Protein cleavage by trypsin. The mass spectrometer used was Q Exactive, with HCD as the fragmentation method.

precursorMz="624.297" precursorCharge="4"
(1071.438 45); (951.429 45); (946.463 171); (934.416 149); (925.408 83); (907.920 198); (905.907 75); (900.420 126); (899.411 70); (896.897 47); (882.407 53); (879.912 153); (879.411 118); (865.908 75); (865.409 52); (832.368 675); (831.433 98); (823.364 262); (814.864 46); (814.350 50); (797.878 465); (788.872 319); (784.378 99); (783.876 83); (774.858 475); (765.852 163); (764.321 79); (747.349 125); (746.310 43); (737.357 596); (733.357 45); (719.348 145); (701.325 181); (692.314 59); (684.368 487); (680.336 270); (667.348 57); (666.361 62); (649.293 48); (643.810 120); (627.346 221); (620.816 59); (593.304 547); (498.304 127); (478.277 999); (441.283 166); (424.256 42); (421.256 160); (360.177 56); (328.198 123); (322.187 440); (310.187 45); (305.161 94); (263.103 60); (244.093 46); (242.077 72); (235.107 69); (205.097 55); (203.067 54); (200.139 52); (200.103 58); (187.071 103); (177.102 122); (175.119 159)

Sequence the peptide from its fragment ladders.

A neutral mass of 2493.159 Da follows from the precursor at m/z 624.297 with charge 4+.

Start at 19.018 (water plus a proton) and follow the y series from the C-terminus:
y1 175.119: +156.101 = R
y2 322.187: +147.068 = F
y3 421.256: +99.069 = V
y4 478.277: +57.021 = G
y5 593.304: +115.027 = D
y6 680.336: +87.032 = S
y7 737.357: +57.021 = G
y8 900.420: +163.063 = Y
The gap from the last y ion to the whole peptide (MH+) is 1593.75, which corresponds to a stretch of undetermined residues

Series: b; read from: N-terminus; start: a proton (1.007):
b2 200.139: +199.132 = a gap that may be A + K (this step gives no order)
b3 328.198: +128.059 = Q
b4 441.283: +113.085 = L/I
b5 498.304: +57.021 = G
b6 627.346: +129.042 = E
b7 684.368: +57.022 = G
b8 831.433: +147.065 = F
b9 946.463: +115.030 = D

The complement of y 900.420 lies 648.29 from b 946.463: a stretch of undetermined residues

These singly charged ions give only part of the sequence: <gap 199.132>QLGEGFD<gap 648.29>YGSDGVFR. Any L could be I.

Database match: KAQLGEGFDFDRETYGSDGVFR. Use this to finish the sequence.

199.132 = KA (calculated 199.132)
648.29 = FDRET (calculated 648.287)
The peptide's calculated mass is 2493.156 Da.

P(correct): 0.99
What each peak is: 478.277 -> y4 | 832.368 -> y14++ | 737.357 -> y7 | 593.304 -> y5 | 684.368 -> b7 | 774.858 -> y13++ | 797.878 -> b14++ | 322.187 -> y2 | 788.872 -> b14-H2O++ | 680.336 -> y6 | 823.364 -> y14-H2O++ | 627.346 -> b6 | 907.920 -> b16++ | 701.325 -> y12++ | 946.463 -> b9 | 441.283 -> b4 | 765.852 -> y13-H2O++ | 421.256 -> y3 | 175.119 -> y1 | 879.912 -> b15++ isotope | 934.416 -> y16++ | 719.348 -> y7-H2O | 498.304 -> b5 | 900.420 -> y8 | 747.349 -> b13++ | 328.198 -> b3 | 177.102 -> internal GF-CO | 643.810 -> y11++ | 879.411 -> b15++ | 187.071 -> internal GE | 831.433 -> b8 | 305.161 -> y2-NH3 | 925.408 -> y16-H2O++ | 905.907 -> y15++ | 899.411 -> b16-NH3++ | 235.107 -> internal FD-CO | 666.361 -> b7-H2O | 263.103 -> internal FD | 692.314 -> y12-H2O++ | 200.103 -> internal AQ | 667.348 -> b7-NH3 | 360.177 -> y7-H2O++ | 205.097 -> internal GF | 203.067 -> internal SD | 882.407 -> y8-H2O | 200.139 -> b2 | 896.897 -> y15-H2O++ | 244.093 -> internal GEG | 310.187 -> b3-H2O | 951.429 -> b17++ | 424.256 -> b4-NH3